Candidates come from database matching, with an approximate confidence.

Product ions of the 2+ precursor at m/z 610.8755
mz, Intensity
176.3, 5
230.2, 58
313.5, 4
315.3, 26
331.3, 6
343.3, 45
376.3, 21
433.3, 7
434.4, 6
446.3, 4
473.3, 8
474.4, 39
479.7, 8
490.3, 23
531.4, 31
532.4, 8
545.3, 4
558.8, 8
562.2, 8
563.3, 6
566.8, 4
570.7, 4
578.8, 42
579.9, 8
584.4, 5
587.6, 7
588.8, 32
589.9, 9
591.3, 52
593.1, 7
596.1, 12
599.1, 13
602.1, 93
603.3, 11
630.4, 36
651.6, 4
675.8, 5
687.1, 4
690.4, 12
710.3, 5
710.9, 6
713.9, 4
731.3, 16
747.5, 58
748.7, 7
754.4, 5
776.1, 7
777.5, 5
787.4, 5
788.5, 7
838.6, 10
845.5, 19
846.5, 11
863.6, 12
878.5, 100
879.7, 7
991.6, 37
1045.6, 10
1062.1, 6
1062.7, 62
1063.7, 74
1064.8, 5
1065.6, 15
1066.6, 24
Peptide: [+229.1629]-LMGVTNK[+229.1629] (prob. 99%)
Modified residues: a TMT 6/10/11-plex tag on the N-terminus and a TMT 6/10/11-plex tag on K7
Calculated mass: 1219.7364 Da
Matched intensity: 51%
Bond coverage: 6 of 6
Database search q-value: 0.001
Protein: Peptidyl-prolyl cis-trans isomerase (PAPYR_2271, A0ABQ8US09)
Residues whose order the peaks leave open: none
What each peak is: y1 at 376.3, y2 at 490.3, y3 at 591.3, y4 at 690.4, y5 at 747.5, y6 at 878.5, b1 at 343.3, b2 at 474.4, b3 at 531.4, b4 at 630.4, b5 at 731.3, b6 at 845.5, y2-NH3 at 473.3, a1 at 315.3, a2 at 446.3, precursor-H2O²⁺ at 602.1, b3 13C at 532.4, b6 13C at 846.5, y6 13C at 879.7

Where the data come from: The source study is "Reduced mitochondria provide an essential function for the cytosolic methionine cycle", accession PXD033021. Sample species: Paratrimastix pyriformis. Sample conditions: material: cells; tmt channels: differential centrifugation subcellular fractions (LOPIT). The peptides result from digestion with trypsin. The fragmentation method was CID, and the measurements were made on Orbitrap Fusion. Fragment masses are of low resolution, good to about 0.5 m/z.